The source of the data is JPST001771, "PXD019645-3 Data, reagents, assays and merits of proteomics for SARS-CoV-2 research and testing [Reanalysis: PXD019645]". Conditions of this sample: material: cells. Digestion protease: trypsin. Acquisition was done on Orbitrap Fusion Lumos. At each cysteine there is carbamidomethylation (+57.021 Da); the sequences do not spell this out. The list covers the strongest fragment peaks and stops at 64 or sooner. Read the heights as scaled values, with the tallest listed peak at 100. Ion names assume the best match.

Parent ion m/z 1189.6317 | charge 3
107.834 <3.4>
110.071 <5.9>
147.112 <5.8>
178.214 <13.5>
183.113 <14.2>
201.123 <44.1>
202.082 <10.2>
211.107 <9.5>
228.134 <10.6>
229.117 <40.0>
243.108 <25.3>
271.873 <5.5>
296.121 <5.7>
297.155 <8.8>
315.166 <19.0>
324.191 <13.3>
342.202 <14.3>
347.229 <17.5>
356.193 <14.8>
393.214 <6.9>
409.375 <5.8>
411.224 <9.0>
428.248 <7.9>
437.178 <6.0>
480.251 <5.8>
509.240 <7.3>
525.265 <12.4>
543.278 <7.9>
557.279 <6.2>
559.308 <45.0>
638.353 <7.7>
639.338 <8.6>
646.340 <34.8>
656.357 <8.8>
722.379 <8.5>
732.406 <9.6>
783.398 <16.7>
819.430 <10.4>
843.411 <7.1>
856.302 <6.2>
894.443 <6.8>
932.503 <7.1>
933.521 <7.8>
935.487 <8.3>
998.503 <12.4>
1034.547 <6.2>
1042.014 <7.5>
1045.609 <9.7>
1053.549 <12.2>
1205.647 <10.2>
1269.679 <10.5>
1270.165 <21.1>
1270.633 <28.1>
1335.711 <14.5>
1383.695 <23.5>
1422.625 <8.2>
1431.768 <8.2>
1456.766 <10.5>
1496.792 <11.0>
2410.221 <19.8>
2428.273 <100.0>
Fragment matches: 147.112 is y1, 347.229 is y3, 559.308 is y5, 646.340 is y6, 783.398 is y7, 998.503 is y9, 1383.695 is y13, 1496.792 is y14, 2428.273 is y23, 229.117 is b2, 342.202 is b3, 543.278 is b5, 656.357 is b6, 315.166 is y6-NH3++, 894.443 is y8-NH3, 1205.647 is y23-H2O++, 1269.679 is y24-H2O++, 1270.165 is y24-NH3++, 211.107 is b2-H2O, 324.191 is b3-H2O, 411.224 is b4-H2O, 525.265 is b5-H2O, 638.353 is b6-H2O, 639.338 is b6-NH3, 201.123 is a2, 202.082 is SN internal, 228.134 is NI internal, 243.108 is NQ internal, 356.193 is INQ internal, 428.248 is LSNI internal, 437.178 is HSPD internal, 110.071 is Imm-H
Top hit: EVLSNINQLQPLIATHADLLLNSASQHSPDSLK, 90%
Monoisotopic mass: 3565.8740 Da
Mass error: -0.2 ppm
Matched intensity: 68%
Measured neutral mass: 3565.873 Da
Stretches of unproven order: E1-V2, S4-N5, N7-Q10, P11-L19, L21-A24, S25-Q26, P29-D30, S31-L32